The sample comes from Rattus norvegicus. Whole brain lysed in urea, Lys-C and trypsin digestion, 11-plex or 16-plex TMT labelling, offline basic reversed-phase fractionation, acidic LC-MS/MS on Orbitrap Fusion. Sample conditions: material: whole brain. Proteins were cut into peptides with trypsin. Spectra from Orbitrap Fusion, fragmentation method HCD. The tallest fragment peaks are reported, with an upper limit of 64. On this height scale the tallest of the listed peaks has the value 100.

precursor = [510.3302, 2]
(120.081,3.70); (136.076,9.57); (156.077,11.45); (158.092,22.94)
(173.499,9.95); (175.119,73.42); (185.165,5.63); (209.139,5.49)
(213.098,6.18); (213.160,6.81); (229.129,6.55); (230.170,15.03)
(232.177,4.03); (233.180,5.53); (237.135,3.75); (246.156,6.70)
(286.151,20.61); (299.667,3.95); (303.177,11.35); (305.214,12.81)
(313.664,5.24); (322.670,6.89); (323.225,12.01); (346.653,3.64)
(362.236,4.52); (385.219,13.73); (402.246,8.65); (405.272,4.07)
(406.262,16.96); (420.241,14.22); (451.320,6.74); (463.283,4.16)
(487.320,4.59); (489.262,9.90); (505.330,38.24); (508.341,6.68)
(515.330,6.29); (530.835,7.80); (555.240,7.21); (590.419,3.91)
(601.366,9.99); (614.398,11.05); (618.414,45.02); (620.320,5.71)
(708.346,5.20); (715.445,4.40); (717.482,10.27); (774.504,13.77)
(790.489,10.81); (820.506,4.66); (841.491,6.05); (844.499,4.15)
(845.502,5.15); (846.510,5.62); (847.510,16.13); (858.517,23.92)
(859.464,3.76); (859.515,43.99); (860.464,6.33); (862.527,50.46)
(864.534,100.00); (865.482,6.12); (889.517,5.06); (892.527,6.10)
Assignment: [+304.2071]-TVLVGAR
ID confidence: 99%
Alternative assignments: nothing close
Modified residues: a TMTpro tag on the N-terminus | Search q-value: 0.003 | Order not fixed by the main ion series: none
Annotation: 175.119 [y1] | 618.414 [b3] | 505.330 [b2] | 158.092 [y1-NH3] | 286.151 [y3-NH3] | 406.262 [b1] | 774.504 [b5] | 385.219 [y4-NH3] | 305.214 [intact tag] | 303.177 [y3] | 614.398 [y6] | 717.482 [b4] | 402.246 [y4] | 246.156 [y2] | 229.129 [y2-NH3] | 515.330 [y5] | 487.320 [b2-H2O] | 590.419 [a3]